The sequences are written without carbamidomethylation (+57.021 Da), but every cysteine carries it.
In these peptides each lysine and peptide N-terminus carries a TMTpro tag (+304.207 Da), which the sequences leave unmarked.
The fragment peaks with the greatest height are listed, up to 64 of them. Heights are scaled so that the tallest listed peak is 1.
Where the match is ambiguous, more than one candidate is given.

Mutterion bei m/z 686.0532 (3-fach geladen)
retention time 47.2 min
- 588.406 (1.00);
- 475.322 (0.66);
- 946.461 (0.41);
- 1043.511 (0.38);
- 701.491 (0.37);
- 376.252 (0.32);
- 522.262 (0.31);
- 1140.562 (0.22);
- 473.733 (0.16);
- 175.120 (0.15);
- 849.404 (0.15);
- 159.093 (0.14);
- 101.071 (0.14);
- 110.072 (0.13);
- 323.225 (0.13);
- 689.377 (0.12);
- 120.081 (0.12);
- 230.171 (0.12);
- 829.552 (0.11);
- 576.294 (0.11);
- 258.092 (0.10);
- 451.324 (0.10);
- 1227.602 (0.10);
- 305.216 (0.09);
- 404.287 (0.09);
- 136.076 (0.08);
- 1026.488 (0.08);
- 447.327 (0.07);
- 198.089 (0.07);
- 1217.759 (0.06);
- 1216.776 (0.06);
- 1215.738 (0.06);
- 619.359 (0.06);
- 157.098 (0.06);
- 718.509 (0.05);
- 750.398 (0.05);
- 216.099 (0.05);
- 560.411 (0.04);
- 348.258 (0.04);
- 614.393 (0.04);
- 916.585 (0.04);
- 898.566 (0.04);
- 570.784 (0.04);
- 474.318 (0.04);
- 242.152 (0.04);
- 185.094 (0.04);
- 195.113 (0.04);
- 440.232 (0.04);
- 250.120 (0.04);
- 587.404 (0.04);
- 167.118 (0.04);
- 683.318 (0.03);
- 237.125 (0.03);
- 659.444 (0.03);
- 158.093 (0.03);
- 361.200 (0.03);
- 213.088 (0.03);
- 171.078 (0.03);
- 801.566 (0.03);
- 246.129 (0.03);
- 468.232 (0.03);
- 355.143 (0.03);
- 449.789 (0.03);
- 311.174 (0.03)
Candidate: AVLLQSPPPCISQWR [0.99]
Precursor error: +5.7 ppm; Intensity explained: 79%; Bond coverage: 13 of 14; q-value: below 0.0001; Protein's organism: Mus musculus; Order not fixed by the main ion series: S12-Q13
Ions assigned:
- 588.406 (1.00) <b3>;
- 475.322 (0.66) <b2>;
- 946.461 (0.41) <y7>;
- 1043.511 (0.38) <y8>;
- 701.491 (0.37) <b4>;
- 376.252 (0.32) <b1>;
- 522.262 (0.31) <y8^2>;
- 1140.562 (0.22) <y9>;
- 473.733 (0.16) <y7^2>;
- 175.120 (0.15) <y1>;
- 849.404 (0.15) <y6>;
- 159.093 (0.14) <W immonium>;
- 101.071 (0.14) <Q immonium>;
- 110.072 (0.13) <?>;
- 323.225 (0.13) <?>;
- 689.377 (0.12) <y5>;
- 120.081 (0.12) <?>;
- 230.171 (0.12) <?>;
- 829.552 (0.11) <b5>;
- 576.294 (0.11) <y4>;
- 258.092 (0.10) <internal-PC>;
- 451.324 (0.10) <?>;
- 1227.602 (0.10) <y10>;
- 305.216 (0.09) <tag ion>;
- 404.287 (0.09) <?>;
- 136.076 (0.08) <?>;
- 1026.488 (0.08) <y8-NH3>;
- 447.327 (0.07) <a2>;
- 198.089 (0.07) <internal-QS-H2O>;
- 1217.759 (0.06) <?>;
- 1216.776 (0.06) <?>;
- 1215.738 (0.06) <?>;
- 619.359 (0.06) <?>;
- 157.098 (0.06) <internal-SP-CO>;
- 718.509 (0.05) <?>;
- 750.398 (0.05) <?>;
- 216.099 (0.05) <internal-QS>;
- 560.411 (0.04) <a3>;
- 348.258 (0.04) <a1>;
- 614.393 (0.04) <?>;
- 916.585 (0.04) <b6>;
- 898.566 (0.04) <b6-H2O>;
- 570.784 (0.04) <y9^2>;
- 474.318 (0.04) <?>;
- 242.152 (0.04) <internal-LQ>;
- 185.094 (0.04) <internal-SP>;
- 195.113 (0.04) <internal-PP>;
- 440.232 (0.04) <?>;
- 250.120 (0.04) <?>;
- 587.404 (0.04) <?>;
- 167.118 (0.04) <internal-PP-CO>;
- 683.318 (0.03) <internal-PPCISQ>;
- 237.125 (0.03) <?>;
- 659.444 (0.03) <?>;
- 158.093 (0.03) <y1-NH3>;
- 361.200 (0.03) <y2>;
- 213.088 (0.03) <?>;
- 171.078 (0.03) <?>;
- 801.566 (0.03) <?>;
- 246.129 (0.03) <?>;
- 468.232 (0.03) <internal-PPCI>;
- 355.143 (0.03) <internal-PPC>;
- 449.789 (0.03) <?>;
- 311.174 (0.03) <?>

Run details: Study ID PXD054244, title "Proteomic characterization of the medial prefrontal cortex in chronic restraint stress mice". The sample was sourced from Mus musculus. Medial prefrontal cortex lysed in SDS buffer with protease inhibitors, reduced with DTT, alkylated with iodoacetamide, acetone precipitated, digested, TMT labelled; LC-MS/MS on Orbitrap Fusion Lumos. Sample details: material: medial prefrontal cortex. Proteolysis was carried out with trypsin. Recorded on Orbitrap Fusion Lumos.